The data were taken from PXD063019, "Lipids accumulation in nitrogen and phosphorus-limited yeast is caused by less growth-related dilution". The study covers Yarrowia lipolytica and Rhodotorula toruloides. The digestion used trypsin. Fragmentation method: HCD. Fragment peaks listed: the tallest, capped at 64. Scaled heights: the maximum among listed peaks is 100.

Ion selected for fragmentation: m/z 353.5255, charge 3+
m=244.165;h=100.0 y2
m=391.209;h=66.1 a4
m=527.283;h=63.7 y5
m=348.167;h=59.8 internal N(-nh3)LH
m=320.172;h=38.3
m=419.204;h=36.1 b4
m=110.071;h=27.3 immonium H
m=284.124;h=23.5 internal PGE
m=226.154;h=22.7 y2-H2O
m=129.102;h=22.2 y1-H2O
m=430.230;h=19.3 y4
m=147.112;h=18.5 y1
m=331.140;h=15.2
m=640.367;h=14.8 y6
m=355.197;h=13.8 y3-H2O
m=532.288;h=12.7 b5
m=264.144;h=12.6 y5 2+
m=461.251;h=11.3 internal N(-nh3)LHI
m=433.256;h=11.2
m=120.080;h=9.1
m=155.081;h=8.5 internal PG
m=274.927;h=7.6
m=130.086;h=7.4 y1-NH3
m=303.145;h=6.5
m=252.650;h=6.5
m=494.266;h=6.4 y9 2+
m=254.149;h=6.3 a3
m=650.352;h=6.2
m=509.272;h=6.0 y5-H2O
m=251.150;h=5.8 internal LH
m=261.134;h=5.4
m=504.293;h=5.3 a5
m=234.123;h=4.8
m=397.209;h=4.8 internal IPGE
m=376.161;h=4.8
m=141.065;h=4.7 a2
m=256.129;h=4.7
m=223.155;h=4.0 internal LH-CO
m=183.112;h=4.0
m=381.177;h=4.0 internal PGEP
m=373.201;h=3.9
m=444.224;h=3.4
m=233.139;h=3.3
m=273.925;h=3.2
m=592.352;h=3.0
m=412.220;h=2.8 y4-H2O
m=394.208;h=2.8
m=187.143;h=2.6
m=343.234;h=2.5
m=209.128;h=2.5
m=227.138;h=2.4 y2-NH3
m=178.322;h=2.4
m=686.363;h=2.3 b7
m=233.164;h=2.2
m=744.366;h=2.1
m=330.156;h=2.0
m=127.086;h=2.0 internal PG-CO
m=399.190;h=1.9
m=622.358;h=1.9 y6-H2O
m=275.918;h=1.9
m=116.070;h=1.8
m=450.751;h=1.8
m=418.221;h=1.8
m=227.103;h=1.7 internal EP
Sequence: AN(-nh3)LHIPGEPK (prob. 0.70) / another sequence or form (prob. 0.30)